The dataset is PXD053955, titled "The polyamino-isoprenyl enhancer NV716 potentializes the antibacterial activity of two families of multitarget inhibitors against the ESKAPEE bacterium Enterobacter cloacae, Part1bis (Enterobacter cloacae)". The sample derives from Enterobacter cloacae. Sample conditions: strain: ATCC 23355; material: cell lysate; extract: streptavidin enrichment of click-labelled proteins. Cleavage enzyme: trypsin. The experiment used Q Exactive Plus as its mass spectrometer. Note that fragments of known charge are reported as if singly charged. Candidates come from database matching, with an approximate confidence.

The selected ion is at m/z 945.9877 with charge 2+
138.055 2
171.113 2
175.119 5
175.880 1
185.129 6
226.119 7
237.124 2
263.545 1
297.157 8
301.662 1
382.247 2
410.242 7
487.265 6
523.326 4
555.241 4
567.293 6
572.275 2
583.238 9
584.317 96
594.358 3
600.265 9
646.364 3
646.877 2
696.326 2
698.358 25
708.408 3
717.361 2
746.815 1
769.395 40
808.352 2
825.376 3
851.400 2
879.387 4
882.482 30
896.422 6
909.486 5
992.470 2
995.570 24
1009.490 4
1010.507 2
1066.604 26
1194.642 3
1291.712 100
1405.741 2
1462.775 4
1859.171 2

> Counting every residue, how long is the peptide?
Residues: 18.

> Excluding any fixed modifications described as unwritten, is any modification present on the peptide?
No.

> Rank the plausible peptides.
IAEDGNPQALIANPPSQR
Estimated probability: 99%

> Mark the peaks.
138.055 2 ?
171.113 2 ?
175.119 5 y1
175.880 1 ?
185.129 6 b2
226.119 7 internal PQ
237.124 2 ?
263.545 1 ?
297.157 8 internal PQA
301.662 1 ?
382.247 2 ?
410.242 7 internal PQAL
487.265 6 y4
523.326 4 internal PQALI
555.241 4 ?
567.293 6 y5-NH3
572.275 2 a6
583.238 9 b6-NH3
584.317 96 y5
594.358 3 internal PQALIA
600.265 9 b6
646.364 3 y12 2+
646.877 2 y12 2+ 13C
696.326 2 ?
698.358 25 y6
708.408 3 ?
717.361 2 ?
746.815 1 ?
769.395 40 y7
808.352 2 b8-NH3
825.376 3 b8
851.400 2 ?
879.387 4 b9-NH3
882.482 30 y8
896.422 6 b9
909.486 5 ?
992.470 2 b10-NH3
995.570 24 y9
1009.490 4 b10
1010.507 2 b10 13C
1066.604 26 y10
1194.642 3 y11
1291.712 100 y12
1405.741 2 y13
1462.775 4 y14
1859.171 2 ?

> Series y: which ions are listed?
y1, y4, y5, y6, y7, y8, y9, y10, y11, y12, y13 and y14.

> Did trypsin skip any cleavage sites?
None present.

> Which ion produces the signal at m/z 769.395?
For m/z 769.395, the assignment is y7: the last 7 residues (ANPPSQR), charge 1+.